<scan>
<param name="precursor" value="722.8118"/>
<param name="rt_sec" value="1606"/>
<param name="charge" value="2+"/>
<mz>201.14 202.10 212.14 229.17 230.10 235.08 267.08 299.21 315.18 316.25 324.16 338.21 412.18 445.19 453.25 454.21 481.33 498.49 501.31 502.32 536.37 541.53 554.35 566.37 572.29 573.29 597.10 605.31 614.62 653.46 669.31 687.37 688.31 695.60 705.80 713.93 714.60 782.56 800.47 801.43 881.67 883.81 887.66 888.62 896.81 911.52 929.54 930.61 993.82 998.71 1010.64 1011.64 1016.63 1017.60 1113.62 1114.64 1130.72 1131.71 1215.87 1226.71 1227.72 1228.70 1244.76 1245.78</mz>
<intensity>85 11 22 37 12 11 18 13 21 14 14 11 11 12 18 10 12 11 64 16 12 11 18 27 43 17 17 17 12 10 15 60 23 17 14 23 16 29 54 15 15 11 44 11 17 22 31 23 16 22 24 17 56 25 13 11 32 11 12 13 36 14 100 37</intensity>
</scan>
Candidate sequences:
  TVNNSEIDAHETD - near certain, 99%
Elemental formula: C57H89N17O27
Calculated monoisotopic mass: 1443.6114 Da
Precursor error: -1.6 ppm
Cleavages seen: 9 of 12
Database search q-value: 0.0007
Neutral mass: 1443.609 Da
Peak labels: 235.08 is y2, 501.31 is y4, 572.29 is y5, 687.37 is y6, 800.47 is y7, 929.54 is y8, 1016.63 is y9, 1130.72 is y10, 1244.76 is y11, 201.14 is b2, 315.18 is b3, 554.35 is y5-H2O, 669.31 is y6-H2O, 911.52 is y8-H2O, 1113.62 is y10-NH3, 412.18 is b4-NH3, 498.49 is b5-H2O, 713.93 is p-H2O^2, 502.32 is y4 M+1, 573.29 is y5 M+1, 688.31 is y6 M+1, 801.43 is y7 M+1, 930.61 is y8 M+1, 1017.60 is y9 M+1, 1114.64 is y10-NH3 M+1, 1131.71 is y10 M+1, 1245.78 is y11 M+1

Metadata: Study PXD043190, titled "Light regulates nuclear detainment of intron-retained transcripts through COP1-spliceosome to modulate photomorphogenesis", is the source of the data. The sample comes from Arabidopsis thaliana. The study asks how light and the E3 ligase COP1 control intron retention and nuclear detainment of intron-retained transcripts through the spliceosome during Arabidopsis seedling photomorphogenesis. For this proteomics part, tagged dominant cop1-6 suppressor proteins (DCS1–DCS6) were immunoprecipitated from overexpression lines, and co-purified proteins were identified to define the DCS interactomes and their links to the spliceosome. The sample: genotype: DCS4 overexpression (Flag tag); treatment: immunoprecipitation bait DCS4 (Flag tag). The proteins had been digested by trypsin. These are HCD spectra acquired on Orbitrap Fusion. The fragment scans are low resolution (about ±0.5 m/z).